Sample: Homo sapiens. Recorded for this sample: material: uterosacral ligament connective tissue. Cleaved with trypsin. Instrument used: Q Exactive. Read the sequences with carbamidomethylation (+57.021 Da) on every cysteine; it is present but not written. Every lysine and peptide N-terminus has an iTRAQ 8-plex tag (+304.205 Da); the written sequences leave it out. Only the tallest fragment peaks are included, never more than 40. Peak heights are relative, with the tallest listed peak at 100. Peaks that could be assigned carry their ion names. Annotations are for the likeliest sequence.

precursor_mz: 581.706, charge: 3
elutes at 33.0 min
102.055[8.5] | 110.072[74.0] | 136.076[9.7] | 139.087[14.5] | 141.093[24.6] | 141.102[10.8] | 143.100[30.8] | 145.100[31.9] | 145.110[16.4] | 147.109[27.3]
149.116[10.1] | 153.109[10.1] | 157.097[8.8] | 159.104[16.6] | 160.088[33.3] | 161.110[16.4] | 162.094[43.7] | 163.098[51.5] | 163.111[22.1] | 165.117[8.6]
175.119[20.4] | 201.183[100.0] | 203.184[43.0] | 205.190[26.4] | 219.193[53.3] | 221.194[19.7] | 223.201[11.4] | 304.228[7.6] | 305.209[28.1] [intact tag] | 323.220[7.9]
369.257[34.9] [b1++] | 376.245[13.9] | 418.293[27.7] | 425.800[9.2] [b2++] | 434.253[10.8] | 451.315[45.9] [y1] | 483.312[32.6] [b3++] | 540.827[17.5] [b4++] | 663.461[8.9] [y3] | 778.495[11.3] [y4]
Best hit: KLN[Deamidated]DLVK
Conf.: 95%
Modifications: deamidation on N3 | Theoretical neutral mass: 1742.1070 Da | Intensity explained: 19% | Cleavages seen: 5 of 6 | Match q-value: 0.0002 | Order not shown by the fragments: L5-V6